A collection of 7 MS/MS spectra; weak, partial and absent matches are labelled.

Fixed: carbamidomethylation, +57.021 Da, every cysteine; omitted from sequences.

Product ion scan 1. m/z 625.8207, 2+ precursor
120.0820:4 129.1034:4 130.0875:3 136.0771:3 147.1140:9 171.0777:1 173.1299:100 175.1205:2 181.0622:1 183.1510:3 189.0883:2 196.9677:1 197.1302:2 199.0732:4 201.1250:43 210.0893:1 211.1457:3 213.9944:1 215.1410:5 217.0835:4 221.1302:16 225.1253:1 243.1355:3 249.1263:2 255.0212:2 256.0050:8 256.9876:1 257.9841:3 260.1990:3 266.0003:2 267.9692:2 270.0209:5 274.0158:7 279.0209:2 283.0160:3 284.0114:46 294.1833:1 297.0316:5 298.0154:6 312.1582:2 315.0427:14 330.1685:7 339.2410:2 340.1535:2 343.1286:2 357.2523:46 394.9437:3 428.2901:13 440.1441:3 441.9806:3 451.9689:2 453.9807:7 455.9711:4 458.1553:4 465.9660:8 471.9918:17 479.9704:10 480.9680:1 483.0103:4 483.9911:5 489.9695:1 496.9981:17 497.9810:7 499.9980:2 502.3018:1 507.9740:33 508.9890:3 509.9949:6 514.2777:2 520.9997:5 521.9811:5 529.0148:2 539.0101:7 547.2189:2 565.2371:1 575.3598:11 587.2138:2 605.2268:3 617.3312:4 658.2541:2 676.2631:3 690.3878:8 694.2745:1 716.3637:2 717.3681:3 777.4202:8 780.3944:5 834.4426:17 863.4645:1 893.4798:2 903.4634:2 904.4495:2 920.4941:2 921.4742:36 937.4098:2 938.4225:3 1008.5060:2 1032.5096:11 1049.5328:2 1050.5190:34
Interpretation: SLESGSN(+0.98)FAPLK, probability 99%
Intensity explained: 53%
Organism: Homo sapiens
Observed mass: 1249.627 Da
Interpreted peaks: a2 (173.13), y3 (357.25), b2 (201.13), y9 (921.47), y10 (1050.52), y8 (834.44), y4 (428.29), y5 (575.36), y10-H2O (1032.51), y1 (147.11), y6 (690.39), y7 (777.42), b3 (330.17), LE-CO internal (215.14), y1-H2O (129.10), Imm-F (120.08), ES internal (217.08), ES-H2O internal (199.07), PL-CO internal (183.15), PL internal (211.15), y1-NH3 (130.09), LE internal (243.14), y2 (260.20), y9-H2O (903.46), y3-H2O (339.24), ES-CO internal (189.09), y9-NH3 (904.45), b3-H2O (312.16), LE-H2O internal (225.13)

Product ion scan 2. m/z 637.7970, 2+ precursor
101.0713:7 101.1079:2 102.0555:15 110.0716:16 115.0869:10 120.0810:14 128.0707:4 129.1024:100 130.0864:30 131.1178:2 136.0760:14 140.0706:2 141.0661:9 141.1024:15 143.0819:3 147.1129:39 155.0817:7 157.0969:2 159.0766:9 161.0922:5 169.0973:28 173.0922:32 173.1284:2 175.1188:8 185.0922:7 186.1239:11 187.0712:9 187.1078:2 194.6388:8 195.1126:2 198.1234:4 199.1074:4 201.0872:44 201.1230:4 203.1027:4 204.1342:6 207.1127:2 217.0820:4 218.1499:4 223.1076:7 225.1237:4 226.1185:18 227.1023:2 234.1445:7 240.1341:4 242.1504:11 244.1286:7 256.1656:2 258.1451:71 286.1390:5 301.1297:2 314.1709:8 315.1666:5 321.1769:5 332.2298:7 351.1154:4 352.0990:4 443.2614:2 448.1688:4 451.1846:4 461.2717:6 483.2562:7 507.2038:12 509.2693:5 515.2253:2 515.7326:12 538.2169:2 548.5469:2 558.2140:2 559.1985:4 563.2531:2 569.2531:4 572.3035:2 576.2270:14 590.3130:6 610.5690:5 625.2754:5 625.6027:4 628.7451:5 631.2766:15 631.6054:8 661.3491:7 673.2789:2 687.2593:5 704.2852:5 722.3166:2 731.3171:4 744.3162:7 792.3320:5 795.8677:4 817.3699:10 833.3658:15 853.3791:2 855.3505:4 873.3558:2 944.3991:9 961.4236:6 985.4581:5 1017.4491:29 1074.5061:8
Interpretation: EAIQENQEQ(+0.98)GK, probability 35% / EAIQEN(+0.98)QEQGK, probability 30% / EAIQENQ(+0.98)EQGK, probability 30%
The doubt is over which residue is modified.
Organism: Homo sapiens
Observed mass: 1273.579 Da
Interpreted peaks (top candidate): y1-H2O (129.10), b2 (201.09), y1 (147.11), a2 (173.09), y1-NH3 (130.09), y7 (833.37), a1 (102.06), y2-H2O (186.12), y8-NH3 (944.40), b3 (314.17), y9 (1074.51), Imm-Q (101.07), y8 (961.42), y2 (204.13), y3-H2O (315.17), Imm-K (101.11), y2-NH3 (187.11)

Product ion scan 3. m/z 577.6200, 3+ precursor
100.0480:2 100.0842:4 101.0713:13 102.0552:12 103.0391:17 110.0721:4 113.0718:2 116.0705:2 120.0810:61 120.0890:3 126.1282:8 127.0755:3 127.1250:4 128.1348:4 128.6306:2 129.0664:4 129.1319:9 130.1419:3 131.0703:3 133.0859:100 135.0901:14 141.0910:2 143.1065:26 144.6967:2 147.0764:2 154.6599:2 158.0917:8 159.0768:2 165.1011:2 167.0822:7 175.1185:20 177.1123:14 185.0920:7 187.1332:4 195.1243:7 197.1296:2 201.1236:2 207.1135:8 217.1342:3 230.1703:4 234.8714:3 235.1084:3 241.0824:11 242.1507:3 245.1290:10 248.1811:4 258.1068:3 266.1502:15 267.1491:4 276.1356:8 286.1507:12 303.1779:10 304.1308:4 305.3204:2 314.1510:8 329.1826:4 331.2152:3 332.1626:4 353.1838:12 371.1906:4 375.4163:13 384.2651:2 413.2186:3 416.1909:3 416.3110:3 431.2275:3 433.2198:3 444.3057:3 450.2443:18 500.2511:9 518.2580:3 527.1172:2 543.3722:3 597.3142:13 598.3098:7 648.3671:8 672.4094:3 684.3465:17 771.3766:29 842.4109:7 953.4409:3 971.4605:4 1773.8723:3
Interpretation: FPSVSLQEASSFFQR isolated at M+1, probability 50% / FPSVSLQ(+0.98)EASSFFQR, probability 40%
Either deamidation, or the instrument picked a heavier isotope.
Organism: Homo sapiens
Observed mass: 1729.838 Da (M+1 peak)
Interpreted peaks (top candidate): Imm-F (120.08), y6 (771.38), y1 (175.12), y3 (450.24), y5 (684.35), Imm-Q (101.07), y4 (597.31), LQE-H2O internal (353.18), y2-NH3 (286.15), Imm-E (102.06), b2 (245.13), y2 (303.18), b5-H2O (500.25), b3-H2O (314.15), y1-NH3 (158.09), y7 (842.41), LQE internal (371.19), b3 (332.16), SLQ internal (329.18), y8 (971.46), b5 (518.26), b4-H2O (413.22), y8-H2O (953.44), a2 (217.13), y3-NH3 (433.22), b4 (431.23)

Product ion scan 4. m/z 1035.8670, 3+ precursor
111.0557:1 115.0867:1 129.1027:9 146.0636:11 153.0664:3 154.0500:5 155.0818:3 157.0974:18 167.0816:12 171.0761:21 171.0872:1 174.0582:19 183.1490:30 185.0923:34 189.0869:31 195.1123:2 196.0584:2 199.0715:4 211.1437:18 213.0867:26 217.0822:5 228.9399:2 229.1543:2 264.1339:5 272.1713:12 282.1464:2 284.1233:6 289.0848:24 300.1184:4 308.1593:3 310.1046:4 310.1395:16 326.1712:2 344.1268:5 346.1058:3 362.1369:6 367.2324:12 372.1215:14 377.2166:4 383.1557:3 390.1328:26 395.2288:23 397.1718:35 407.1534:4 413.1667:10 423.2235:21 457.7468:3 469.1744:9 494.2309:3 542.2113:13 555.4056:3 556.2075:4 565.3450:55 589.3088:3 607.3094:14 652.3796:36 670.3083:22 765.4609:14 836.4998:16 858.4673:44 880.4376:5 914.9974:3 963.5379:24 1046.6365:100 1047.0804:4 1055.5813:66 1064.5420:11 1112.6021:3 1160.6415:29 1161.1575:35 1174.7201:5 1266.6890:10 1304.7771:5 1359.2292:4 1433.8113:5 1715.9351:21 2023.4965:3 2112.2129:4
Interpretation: (+42.01)-MDTPSPDPLPSPLPGEEEKPLALSPPVPR, probability 99%
Intensity explained: 83%
Organism: Homo sapiens
Observed mass: 3104.579 Da
Interpreted peaks: y10 (1046.64), y20++ (1055.58), y5 (565.35), y16++ (858.47), y6 (652.38), PSPD internal (397.17), PS internal (185.09), DT-CO internal (189.09), PL-CO internal (183.15), y22++ (1160.64), PD internal (213.09), b3 (390.13), b2 (289.08), y18++ (963.54), PLPS internal (395.23), PGEEEK internal (670.31), y16 (1715.94), PDPL internal (423.22), b1 (174.06), PL internal (211.14), PS-CO internal (157.10), PDP internal (310.14), y8 (836.50), PSPDPL internal (607.31), b3-H2O (372.12), y7 (765.46), PGEEE internal (542.21), y2 (272.17), PS-H2O internal (167.08), a1 (146.06), PGEE internal (413.17), y24++ (1266.69), b4-H2O (469.17), PGE internal (284.12), a3 (362.14), DT internal (217.08), y11 (1174.72), PSP-H2O internal (264.13), b5-H2O (556.21), DT-H2O internal (199.07), SPD internal (300.12), PG internal (155.08), DPL internal (326.17), PSP internal (282.15), PP internal (195.11)

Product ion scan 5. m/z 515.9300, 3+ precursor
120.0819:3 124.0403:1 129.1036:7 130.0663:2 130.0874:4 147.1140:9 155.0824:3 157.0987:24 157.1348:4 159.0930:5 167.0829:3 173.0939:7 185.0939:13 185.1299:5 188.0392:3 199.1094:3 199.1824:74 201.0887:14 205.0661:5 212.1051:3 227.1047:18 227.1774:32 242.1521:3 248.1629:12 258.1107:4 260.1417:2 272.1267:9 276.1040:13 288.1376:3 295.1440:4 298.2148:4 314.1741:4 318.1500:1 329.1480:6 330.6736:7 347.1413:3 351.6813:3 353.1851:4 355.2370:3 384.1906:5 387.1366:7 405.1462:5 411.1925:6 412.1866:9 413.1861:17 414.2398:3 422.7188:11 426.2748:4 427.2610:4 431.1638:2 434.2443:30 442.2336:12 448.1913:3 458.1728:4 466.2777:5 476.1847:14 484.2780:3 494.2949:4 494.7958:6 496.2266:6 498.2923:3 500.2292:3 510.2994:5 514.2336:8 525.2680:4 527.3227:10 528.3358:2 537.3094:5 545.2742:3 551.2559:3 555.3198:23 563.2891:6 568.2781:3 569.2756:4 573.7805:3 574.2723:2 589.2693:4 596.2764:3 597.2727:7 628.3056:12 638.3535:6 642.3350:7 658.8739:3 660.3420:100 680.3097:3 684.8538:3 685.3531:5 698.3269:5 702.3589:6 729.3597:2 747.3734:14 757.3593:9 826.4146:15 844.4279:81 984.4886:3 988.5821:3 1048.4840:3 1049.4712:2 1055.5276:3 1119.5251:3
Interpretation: LLAEAGM(+15.99)PSPEWTK, probability 99%
Intensity explained: 77%
Organism: Homo sapiens
Observed mass: 1544.768 Da
Interpreted peaks: y5 (660.34), y7 (844.43), a2 (199.18), b2 (227.18), y3 (434.24), PS-CO internal (157.10), b6 (555.32), PE internal (227.10), PEW internal (413.19), y7-H2O (826.41), AE internal (201.09), y6 (747.37), AGM(+15.99) internal (276.10), PS internal (185.09), y2 (248.16), y7++ (422.72), a6 (527.32), y1 (147.11), AEA internal (272.13), PEWT internal (514.23), y1-H2O (129.10), y5++ (330.67), PSPEW internal (597.27), AE-CO internal (173.09), y5-H2O (642.34), PSPE internal (411.19), AEAG internal (329.15), b7 (702.36), y4 (563.29), b7-CH4SO (638.35), Imm-W (159.09), LA internal (185.13), b6-H2O (537.31), GM(+15.99) internal (205.07), EAGM(+15.99) internal (405.15), b4 (427.26), b3 (298.21), LAE internal (314.17), LA-CO internal (157.13), y1-NH3 (130.09), EAG internal (258.11), PS-H2O internal (167.08), y10-CH4SO (1055.53), b5 (498.29), y4-H2O (545.27), y9 (1048.48), WT internal (288.14), y9-CH4SO (984.49), y10-H2O++ (551.26), PE-CO internal (199.11), y10 (1119.53), y6-H2O (729.36), WT-CO internal (260.14)

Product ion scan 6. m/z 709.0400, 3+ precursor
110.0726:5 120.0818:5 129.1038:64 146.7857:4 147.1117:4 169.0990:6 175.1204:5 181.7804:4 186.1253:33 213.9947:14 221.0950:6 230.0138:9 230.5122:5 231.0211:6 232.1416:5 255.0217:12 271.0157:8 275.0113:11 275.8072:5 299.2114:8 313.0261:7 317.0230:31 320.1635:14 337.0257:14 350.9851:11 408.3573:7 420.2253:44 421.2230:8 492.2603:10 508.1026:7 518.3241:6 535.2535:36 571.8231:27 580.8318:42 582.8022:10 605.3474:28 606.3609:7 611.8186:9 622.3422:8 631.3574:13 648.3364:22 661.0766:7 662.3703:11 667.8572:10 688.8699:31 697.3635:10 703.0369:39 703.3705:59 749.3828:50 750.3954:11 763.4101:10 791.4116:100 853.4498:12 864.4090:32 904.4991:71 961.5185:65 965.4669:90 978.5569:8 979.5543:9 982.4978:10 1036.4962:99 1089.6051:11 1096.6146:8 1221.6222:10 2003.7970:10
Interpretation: RYTAIGELGKATDTLDSTGR, probability 99%
Intensity explained: 73%
Organism: Homo sapiens
Observed mass: 2124.098 Da
Interpreted peaks: b7 (791.41), y10 (1036.50), y9 (965.47), b8 (904.50), b9 (961.52), precursor-NH3+++ (703.37), y7 (749.38), y4 (420.23), b11++ (580.83), precursor-H2O+++ (703.04), y5 (535.25), GK internal (186.13), y8 (864.41), b13++ (688.87), b5 (605.35), b11-H2O++ (571.82), y6 (648.34), b12++ (631.36), b16++ (853.45), b6 (662.37), b10 (1089.61), y13++ (667.86), y12 (1221.62), y11++ (582.80), b4 (492.26), LGK internal (299.21), b3 (421.22), b12-H2O++ (622.34), y2 (232.14), y1 (175.12)

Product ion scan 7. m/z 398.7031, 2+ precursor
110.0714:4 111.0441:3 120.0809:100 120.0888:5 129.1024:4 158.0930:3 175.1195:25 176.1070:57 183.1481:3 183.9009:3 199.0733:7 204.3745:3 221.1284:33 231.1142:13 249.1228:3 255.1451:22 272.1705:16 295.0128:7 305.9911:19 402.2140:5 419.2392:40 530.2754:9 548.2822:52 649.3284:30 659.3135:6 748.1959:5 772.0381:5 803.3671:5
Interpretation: FTEFPR, probability 99%
Intensity explained: 72%
Organism: Homo sapiens
Observed mass: 795.392 Da
Interpreted peaks: Imm-F (120.08), y4 (548.28), y3 (419.24), a2 (221.13), y5 (649.33), y1 (175.12), y2-NH3 (255.15), y2 (272.17), b2-H2O (231.11), y4-H2O (530.28), y3-NH3 (402.21), b2 (249.12), y1-NH3 (158.09)

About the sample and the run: Sample species: Homo sapiens. Peptides were produced with trypsin as the protease. Fragmentation used: HCD.